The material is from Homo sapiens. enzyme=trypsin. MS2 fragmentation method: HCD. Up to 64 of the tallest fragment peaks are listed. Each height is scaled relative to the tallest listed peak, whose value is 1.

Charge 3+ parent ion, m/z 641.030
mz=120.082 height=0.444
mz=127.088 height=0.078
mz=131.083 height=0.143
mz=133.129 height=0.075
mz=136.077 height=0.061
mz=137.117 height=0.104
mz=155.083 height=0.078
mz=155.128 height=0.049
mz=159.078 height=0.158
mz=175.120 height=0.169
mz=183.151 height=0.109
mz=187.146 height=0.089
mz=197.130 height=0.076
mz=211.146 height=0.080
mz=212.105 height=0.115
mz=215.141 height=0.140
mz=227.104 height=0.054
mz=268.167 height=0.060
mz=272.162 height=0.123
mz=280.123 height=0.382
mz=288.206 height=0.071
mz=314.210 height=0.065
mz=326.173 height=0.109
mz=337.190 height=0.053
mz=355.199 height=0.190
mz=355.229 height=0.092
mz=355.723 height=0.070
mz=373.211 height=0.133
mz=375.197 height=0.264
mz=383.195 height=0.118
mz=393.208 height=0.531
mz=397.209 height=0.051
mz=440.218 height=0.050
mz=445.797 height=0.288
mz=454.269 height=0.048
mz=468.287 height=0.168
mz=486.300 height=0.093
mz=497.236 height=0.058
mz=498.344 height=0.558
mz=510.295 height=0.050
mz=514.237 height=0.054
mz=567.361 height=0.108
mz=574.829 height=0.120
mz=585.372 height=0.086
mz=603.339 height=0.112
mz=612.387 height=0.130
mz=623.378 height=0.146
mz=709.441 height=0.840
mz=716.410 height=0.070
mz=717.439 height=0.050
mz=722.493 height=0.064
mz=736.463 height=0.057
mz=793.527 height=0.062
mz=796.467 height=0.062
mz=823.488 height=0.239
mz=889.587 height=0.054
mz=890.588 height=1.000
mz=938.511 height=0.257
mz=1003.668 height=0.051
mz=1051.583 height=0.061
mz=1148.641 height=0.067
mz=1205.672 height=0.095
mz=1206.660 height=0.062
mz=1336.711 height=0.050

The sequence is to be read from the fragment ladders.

Taking the precursor at m/z 641.030 with its charge of 3+, we get a neutral mass of 1920.068 Da.

y-ion ladder, read starting at the C-terminus, from H2O plus a proton (19.018):
y1 175.120: +156.102 = R
y2 288.206: +113.086 = L/I
y4 498.344: +210.138 = a gap consistent with L/I + P
y5 612.387: +114.043 = N
y6 709.441: +97.054 = P
y7 823.488: +114.047 = N
y8 938.511: +115.023 = D
y10 1148.641: +210.130 = a gap consistent with L/I + P
y11 1205.672: +57.031 = G
y12 1336.711: +131.039 = M
Final y -> MH+: 584.36 = a gap of unknown composition

b ladder from the N-terminus, baseline proton = 1.007:
b2 159.078: +158.071 = a gap consistent with A + S, or G + T
b3 272.162: +113.084 = L/I
b4 373.211: +101.049 = T
b5 486.300: +113.089 = L/I
b7 716.410: +230.110 = a gap consistent with E + T, or M + V

Across the two ladders, b 486.300 to the complement of y 1336.711: 99.07 = V

So far the sequence reads [158.071 Da]LTLVMG[210.130 Da]DNPN[210.138 Da]LR, with masses in place of the unread parts. Read L as L or I.

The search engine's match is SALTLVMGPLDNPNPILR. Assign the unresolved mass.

158.071 = SA (calculated 158.069)
210.130 = PL (calculated 210.137)
210.138 = PI (calculated 210.137)
Total: 1920.050 Da calculated, 1920.068 Da from the precursor.

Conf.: confident, 99%
Fragment assignments:
int. GP-CO: 127.088
a_2: 131.083
int. GP: 155.083
b_2: 159.078
y_1: 175.120
int. PL-CO: 183.151
int. LT-CO: 187.146
int. LT-H2O: 197.130
int. PL: 211.146
int. NP: 212.105
int. LT: 215.141
int. GPL: 268.167
b_3: 272.162
y_2: 288.206
int. TLV: 314.210
int. PLD: 326.173
b_4-H2O: 355.199
b_4: 373.211
int. GPLD: 383.195
int. PLDN: 440.218
b_5-H2O: 468.287
b_5: 486.300
y_4: 498.344
b_6-H2O: 567.361
y_10^2+: 574.829
y_11^2+: 603.339
y_5: 612.387
y_6: 709.441
b_7: 716.410
y_7: 823.488
y_8: 938.511
y_10: 1148.641
y_11: 1205.672
y_12: 1336.711